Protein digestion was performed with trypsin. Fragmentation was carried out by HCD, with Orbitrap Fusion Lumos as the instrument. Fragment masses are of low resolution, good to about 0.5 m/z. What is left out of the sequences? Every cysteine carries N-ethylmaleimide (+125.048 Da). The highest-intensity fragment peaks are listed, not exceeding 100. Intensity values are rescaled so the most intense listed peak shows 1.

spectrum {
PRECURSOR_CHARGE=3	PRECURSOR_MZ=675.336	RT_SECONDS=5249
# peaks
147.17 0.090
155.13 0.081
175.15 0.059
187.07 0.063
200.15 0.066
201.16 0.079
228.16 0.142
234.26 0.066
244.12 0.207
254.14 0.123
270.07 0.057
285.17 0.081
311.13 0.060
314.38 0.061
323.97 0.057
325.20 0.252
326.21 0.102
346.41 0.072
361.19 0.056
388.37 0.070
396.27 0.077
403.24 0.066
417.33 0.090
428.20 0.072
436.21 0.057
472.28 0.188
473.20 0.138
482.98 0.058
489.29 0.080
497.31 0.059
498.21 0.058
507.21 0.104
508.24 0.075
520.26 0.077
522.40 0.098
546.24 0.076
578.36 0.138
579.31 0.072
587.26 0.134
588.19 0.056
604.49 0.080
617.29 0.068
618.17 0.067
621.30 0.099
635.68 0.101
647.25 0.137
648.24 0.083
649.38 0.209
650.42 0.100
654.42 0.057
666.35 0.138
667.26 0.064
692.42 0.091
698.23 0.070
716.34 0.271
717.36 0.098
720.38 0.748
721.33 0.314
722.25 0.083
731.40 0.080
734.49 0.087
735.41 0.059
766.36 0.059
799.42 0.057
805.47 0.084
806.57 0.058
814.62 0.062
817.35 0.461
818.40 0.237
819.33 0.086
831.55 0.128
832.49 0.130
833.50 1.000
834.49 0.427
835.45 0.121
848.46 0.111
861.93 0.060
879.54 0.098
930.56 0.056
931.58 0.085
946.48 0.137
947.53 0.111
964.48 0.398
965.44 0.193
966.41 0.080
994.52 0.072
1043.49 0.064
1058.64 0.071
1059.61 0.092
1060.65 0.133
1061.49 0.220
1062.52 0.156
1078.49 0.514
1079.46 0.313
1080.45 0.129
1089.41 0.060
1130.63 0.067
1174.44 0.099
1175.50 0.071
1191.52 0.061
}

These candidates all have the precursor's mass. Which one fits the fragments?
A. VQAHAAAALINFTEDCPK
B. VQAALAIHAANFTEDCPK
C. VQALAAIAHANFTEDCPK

A

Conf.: confident
Fragment ions:
833.50	b9
720.38	b8
1078.49	y8
817.35	y6
834.49	b9 isotope
964.48	y7
721.33	b8 isotope
1079.46	y8 isotope
716.34	y5
325.20	b7^2+
818.40	y6 isotope
1061.49	y8-NH3
649.38	b7
244.12	y2
965.44	y7 isotope
472.28	y3
1062.52	y8-NH3 isotope
228.16	b2
578.36	b6
946.48	b10 or y7-H2O
587.26	y4
1060.65	b11
254.14	b5^2+
507.21	b5
650.42	b7 isotope
717.36	y5 isotope
692.42	a8
147.17	y1
417.33	b9^2+
604.49	b12^2+
489.29	b5-H2O
200.15	a2
1191.52	y9
436.21	b4
799.42	y6-H2O
588.19	y4 isotope